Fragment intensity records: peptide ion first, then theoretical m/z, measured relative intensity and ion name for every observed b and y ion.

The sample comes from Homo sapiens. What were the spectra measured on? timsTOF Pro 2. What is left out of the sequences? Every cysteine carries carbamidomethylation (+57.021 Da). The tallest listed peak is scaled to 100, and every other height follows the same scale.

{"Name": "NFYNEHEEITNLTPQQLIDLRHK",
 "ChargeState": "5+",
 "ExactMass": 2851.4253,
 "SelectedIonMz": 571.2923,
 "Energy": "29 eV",
 "MZ": [334.696, 391.238, 425.182, 440.273, 532.209, 553.357, 575.838, 624.365, 639.275, 668.384, 674.888, 696.297, 752.839, 781.468, 788.452, 805.326, 851.889, 894.552, 1022.611, 1063.412, 1150.669, 1176.496, 1277.543, 1391.586],
 "rel_int": [13, 36, 23, 40, 61, 42, 31, 100, 30, 16, 30, 40, 39, 22, 35, 31, 41, 35, 35, 23, 27, 53, 38, 4],
 "assignment": ["y5^2+", "y6^2+", "b3", "y3", "b8^2+", "y4", "y9^2+", "y10^2+", "b10^2+", "y5", "y11^2+", "b11^2+", "b12^2+", "y6", "y13^2+", "b6", "b14^2+", "y7", "y8", "b8", "y9", "b9", "b10", "b11"]}

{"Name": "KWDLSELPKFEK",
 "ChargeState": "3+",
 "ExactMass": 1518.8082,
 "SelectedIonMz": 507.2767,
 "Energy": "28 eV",
 "MZ": [276.155, 276.163, 324.689, 381.231, 423.224, 430.208, 489.269, 543.293, 545.811, 551.319, 603.324, 630.325, 648.372, 687.359, 696.364, 759.367, 761.456, 872.451, 890.498, 969.504, 977.530, 1090.614, 1205.641],
 "rel_int": [46, 40, 59, 52, 54, 38, 43, 18, 35, 23, 70, 40, 100, 57, 41, 65, 48, 27, 73, 36, 38, 37, 34],
 "assignment": ["y2", "y4^2+", "y5^2+", "y6^2+", "y3", "b3", "y8^2+", "b4", "y9^2+", "y4", "y10^2+", "b5", "y5", "b11^2+", "y11^2+", "b6", "y6", "b7", "y7", "b8", "y8", "y9", "y10"]}

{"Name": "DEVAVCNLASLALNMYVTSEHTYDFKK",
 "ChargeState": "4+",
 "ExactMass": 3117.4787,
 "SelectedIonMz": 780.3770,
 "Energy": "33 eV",
 "MZ": [245.077, 344.145, 415.182, 422.276, 514.251, 577.777, 628.301, 674.281, 677.836, 700.366, 759.367, 788.324, 801.414, 824.887, 881.909, 901.408, 938.451, 938.473, 972.445, 973.969, 1030.511, 1059.478, 1067.516, 1074.027, 1109.546, 1154.548, 1166.088, 1223.110, 1354.664],
 "rel_int": [77, 51, 90, 33, 39, 92, 80, 30, 94, 30, 100, 22, 36, 47, 56, 37, 39, 33, 23, 59, 51, 34, 37, 49, 85, 58, 65, 37, 31],
 "assignment": ["b2", "b3", "b4", "y3", "b5", "y9^2+", "y10^2+", "b6", "y11^2+", "y5", "y12^2+", "b7", "y6", "y13^2+", "y14^2+", "b8", "y15^2+", "y7", "b9", "y16^2+", "y17^2+", "b10", "y8", "y18^2+", "y19^2+", "y9", "y20^2+", "y21^2+", "y11"]}

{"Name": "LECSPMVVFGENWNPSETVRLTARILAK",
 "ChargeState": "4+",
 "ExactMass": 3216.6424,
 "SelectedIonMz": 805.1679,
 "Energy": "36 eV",
 "MZ": [403.165, 587.249, 718.290, 777.970, 817.358, 834.991, 916.427, 985.053, 1078.085, 1151.619, 1201.153],
 "rel_int": [40, 23, 53, 83, 100, 94, 45, 45, 71, 60, 45],
 "assignment": ["b3", "b5", "b6", "y14^2+", "b7", "y15^2+", "b8", "y17^2+", "y19^2+", "y20^2+", "y21^2+"]}

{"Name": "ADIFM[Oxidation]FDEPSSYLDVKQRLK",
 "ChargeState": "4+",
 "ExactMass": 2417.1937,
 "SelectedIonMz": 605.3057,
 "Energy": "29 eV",
 "MZ": [386.264, 581.851, 594.259, 625.367, 668.883, 717.409, 986.496, 999.631, 1249.726, 1336.758],
 "rel_int": [100, 99, 55, 76, 62, 99, 85, 72, 79, 47],
 "assignment": ["y6^2+", "y9^2+", "b5", "y10^2+", "y11^2+", "y12^2+", "y16^2+", "y8", "y10", "y11"]}

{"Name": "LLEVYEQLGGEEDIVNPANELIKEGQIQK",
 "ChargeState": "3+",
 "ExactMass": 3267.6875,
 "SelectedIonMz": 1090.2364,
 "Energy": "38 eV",
 "MZ": [455.286, 618.350, 650.367, 747.392, 791.433, 840.968, 875.451, 988.535, 1045.556, 1141.087, 1197.629, 1231.620, 1407.711, 1467.817],
 "rel_int": [96, 54, 52, 51, 67, 71, 31, 47, 51, 71, 100, 42, 63, 15],
 "assignment": ["b4", "b5", "y11^2+", "b6", "y14^2+", "y15^2+", "b7", "b8", "b9", "y21^2+", "y22^2+", "b11", "y25^2+", "y13"]}

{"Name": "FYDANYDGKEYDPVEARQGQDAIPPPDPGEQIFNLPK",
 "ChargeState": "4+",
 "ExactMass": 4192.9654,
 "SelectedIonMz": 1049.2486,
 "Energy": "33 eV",
 "MZ": [571.814, 774.906, 1142.620, 1267.049, 1323.591, 1372.117, 1451.753],
 "rel_int": [29, 95, 41, 39, 100, 16, 13],
 "assignment": ["y10^2+", "y14^2+", "y10", "b22^2+", "b23^2+", "b24^2+", "y13"]}

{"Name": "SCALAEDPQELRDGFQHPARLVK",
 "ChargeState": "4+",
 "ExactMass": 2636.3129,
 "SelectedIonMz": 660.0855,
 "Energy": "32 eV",
 "MZ": [246.181, 248.070, 319.107, 410.761, 432.191, 576.835, 632.271, 683.456, 747.298, 768.942, 820.515, 833.463, 946.018, 1003.532, 1068.053, 1103.572, 1152.664],
 "rel_int": [52, 90, 63, 83, 23, 36, 55, 80, 84, 64, 36, 72, 100, 46, 59, 44, 40],
 "assignment": ["y2", "b2", "b3", "y7^2+", "b4", "y10^2+", "b6", "y6", "b7", "y13^2+", "y7", "y14^2+", "y16^2+", "y17^2+", "y18^2+", "y19^2+", "y10"]}

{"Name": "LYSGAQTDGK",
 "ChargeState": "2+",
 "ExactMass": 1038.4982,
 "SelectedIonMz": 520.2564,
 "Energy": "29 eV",
 "MZ": [277.155, 319.161, 420.209, 421.208, 548.267, 619.305, 620.304, 676.326, 763.358, 926.421],
 "rel_int": [27, 29, 14, 20, 41, 24, 23, 23, 100, 13],
 "assignment": ["b2", "y3", "y4", "b4", "y5", "y6", "b6", "y7", "y8", "y9"]}

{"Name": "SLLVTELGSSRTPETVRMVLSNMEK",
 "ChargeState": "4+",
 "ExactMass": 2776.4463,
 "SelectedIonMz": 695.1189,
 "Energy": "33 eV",
 "MZ": [314.207, 413.276, 521.239, 654.344, 820.423, 895.966, 900.504, 1011.509, 1068.051, 1183.096],
 "rel_int": [62, 100, 44, 69, 41, 74, 30, 49, 88, 60],
 "assignment": ["b3", "b4", "y4", "y11^2+", "y7", "y15^2+", "b9", "y18^2+", "y19^2+", "y21^2+"]}

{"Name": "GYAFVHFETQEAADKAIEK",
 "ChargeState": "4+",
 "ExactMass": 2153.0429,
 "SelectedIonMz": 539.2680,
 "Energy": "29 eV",
 "MZ": [292.129, 387.721, 423.240, 588.372, 590.775, 602.314, 666.836, 703.398, 740.370, 774.436, 808.899, 845.473, 939.955, 974.515],
 "rel_int": [63, 100, 73, 44, 62, 77, 64, 56, 20, 73, 86, 43, 16, 34],
 "assignment": ["b3", "y7^2+", "y8^2+", "y5", "b10^2+", "y11^2+", "y12^2+", "y6", "y13^2+", "y7", "y14^2+", "y8", "b17^2+", "y9"]}

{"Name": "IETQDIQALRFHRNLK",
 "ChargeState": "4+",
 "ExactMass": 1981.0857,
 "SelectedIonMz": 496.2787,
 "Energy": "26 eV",
 "MZ": [243.134, 374.240, 542.330, 577.849, 587.267, 641.878, 667.400, 698.420, 755.934, 814.468, 819.963, 870.487],
 "rel_int": [53, 36, 78, 87, 12, 78, 42, 79, 100, 48, 59, 62],
 "assignment": ["b2", "y3", "y8^2+", "y9^2+", "b5", "y10^2+", "y5", "y11^2+", "y12^2+", "y6", "y13^2+", "y14^2+"]}